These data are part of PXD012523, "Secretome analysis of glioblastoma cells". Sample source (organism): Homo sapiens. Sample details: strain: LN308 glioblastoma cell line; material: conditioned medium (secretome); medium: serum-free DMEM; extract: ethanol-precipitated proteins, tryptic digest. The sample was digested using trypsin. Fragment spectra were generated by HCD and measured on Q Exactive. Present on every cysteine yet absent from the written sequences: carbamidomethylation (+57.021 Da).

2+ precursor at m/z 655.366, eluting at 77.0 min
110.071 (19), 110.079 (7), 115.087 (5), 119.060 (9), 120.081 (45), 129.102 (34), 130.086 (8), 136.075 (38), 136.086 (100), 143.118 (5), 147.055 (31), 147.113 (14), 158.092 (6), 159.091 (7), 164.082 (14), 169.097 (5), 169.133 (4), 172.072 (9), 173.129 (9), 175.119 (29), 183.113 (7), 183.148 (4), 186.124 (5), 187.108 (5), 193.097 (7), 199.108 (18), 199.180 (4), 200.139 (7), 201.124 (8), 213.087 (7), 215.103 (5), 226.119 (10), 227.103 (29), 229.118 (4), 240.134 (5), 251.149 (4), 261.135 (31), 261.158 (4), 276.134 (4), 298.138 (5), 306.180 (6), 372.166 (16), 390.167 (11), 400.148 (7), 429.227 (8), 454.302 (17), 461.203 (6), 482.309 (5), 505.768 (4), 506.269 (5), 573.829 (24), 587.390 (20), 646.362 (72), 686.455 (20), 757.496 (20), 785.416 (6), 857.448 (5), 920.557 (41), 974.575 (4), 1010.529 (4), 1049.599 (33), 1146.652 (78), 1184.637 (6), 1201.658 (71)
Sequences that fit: {"(+26)-HPEYAVSVLLR": 0.85, "none of these": 0.15}
Modifications: an acetaldehyde adduct on the N-terminus
Calculated mass: 1308.7190 Da
Intensity explained: 60%
Cleavages seen: 7 of 10
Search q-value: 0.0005
Organism: Bos taurus
Observed mass: 1308.717 Da
Annotation:
110.071 19 immonium H
110.079 7 n/a
115.087 5 n/a
119.060 9 n/a
120.081 45 n/a
129.102 34 n/a
130.086 8 n/a
136.075 38 immonium Y
136.086 100 a1
143.118 5 n/a
147.055 31 n/a
147.113 14 n/a
158.092 6 y1-NH3
159.091 7 n/a
164.082 14 b1
169.097 5 VS-H2O internal
169.133 4 n/a
172.072 9 n/a
173.129 9 n/a
175.119 29 y1
183.113 7 n/a
183.148 4 n/a
186.124 5 n/a
187.108 5 VS internal
193.097 7 n/a
199.108 18 PE-CO internal
199.180 4 n/a
200.139 7 n/a
201.124 8 n/a
213.087 7 n/a
215.103 5 n/a
226.119 10 n/a
227.103 29 PE internal
229.118 4 n/a
240.134 5 n/a
251.149 4 n/a
261.135 31 b2
261.158 4 n/a
276.134 4 n/a
298.138 5 n/a
306.180 6 n/a
372.166 16 b3-H2O
390.167 11 PEY internal
400.148 7 n/a
429.227 8 n/a
454.302 17 n/a
461.203 6 PEYA internal
482.309 5 n/a
505.768 4 n/a
506.269 5 n/a
573.829 24 y10++
587.390 20 y5
646.362 72 p-H2O++
686.455 20 y6
757.496 20 y7
785.416 6 n/a
857.448 5 n/a
920.557 41 y8
974.575 4 n/a
1010.529 4 n/a
1049.599 33 y9
1146.652 78 y10
1184.637 6 n/a
1201.658 71 n/a